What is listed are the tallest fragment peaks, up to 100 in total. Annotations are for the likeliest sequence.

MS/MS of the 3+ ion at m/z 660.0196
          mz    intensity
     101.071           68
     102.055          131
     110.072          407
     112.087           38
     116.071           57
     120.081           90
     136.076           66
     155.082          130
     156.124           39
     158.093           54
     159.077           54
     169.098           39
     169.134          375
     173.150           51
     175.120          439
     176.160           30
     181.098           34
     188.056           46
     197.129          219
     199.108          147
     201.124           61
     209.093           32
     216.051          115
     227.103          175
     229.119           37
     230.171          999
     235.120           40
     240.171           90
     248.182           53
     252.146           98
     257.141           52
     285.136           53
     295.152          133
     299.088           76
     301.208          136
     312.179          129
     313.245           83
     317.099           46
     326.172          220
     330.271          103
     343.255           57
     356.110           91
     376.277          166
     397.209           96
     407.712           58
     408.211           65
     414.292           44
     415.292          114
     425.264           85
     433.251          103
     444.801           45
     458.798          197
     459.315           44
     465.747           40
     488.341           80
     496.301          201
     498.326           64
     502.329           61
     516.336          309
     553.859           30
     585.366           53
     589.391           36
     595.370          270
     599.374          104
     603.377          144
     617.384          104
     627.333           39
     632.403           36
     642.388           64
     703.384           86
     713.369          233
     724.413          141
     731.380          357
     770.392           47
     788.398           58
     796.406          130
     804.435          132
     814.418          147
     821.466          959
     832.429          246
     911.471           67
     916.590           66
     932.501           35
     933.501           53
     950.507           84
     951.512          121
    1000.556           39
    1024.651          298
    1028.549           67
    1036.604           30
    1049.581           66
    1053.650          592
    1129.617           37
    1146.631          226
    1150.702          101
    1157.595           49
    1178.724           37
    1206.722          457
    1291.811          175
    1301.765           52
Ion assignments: 175.120 y1 +R, 312.179 y2 +H, 425.264 y3 +I, 496.301 y4 +A, 595.370 y5 +V, 724.413 y6 +E, 821.466 y7 +P, 950.507 y8 +E, 1049.581 y9 +V, 1146.631 y10 +P, 731.380 b4, 832.429 b5 +T, 1028.549 b7 +PV, 1157.595 b8 +E, 158.093 y1-NH3, 295.152 y2-NH3, 804.435 y7-NH3, 932.501 y8-H2O, 713.369 b4-H2O, 814.418 b5-H2O, 407.712 b5-H2O++, 911.471 b6-H2O, 703.384 a4, 1000.556 a7, 326.172 internal-PVE, 397.209 internal-PEVA, 102.055 imm(E), 110.072 imm(H), 112.087 imm(R-NH3), 230.171 cleaved tag
Best candidate: [TMT6plex]-DTGK[Succinyl]TPVEPEVAIHR
Estimated confidence: 0.90
Formula: C83[13C]4H141N22[15N]O29 | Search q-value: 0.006 | From protein: Small ribosomal subunit protein uS10 (RPS20, P60866) | Neutral mass: 1977.037 Da | Order taken from the database: D1-K4

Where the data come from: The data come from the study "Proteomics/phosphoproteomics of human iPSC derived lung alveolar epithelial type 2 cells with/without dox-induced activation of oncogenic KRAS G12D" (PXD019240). Material from Homo sapiens was analysed. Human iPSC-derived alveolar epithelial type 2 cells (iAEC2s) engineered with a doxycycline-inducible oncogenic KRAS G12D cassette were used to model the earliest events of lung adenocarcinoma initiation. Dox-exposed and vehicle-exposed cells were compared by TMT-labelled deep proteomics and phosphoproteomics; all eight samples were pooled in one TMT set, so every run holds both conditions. Peptides were produced with trypsin as the protease. Which instrument? Q Exactive HF-X. Charge deconvolution was applied to those fragments whose charge was readable.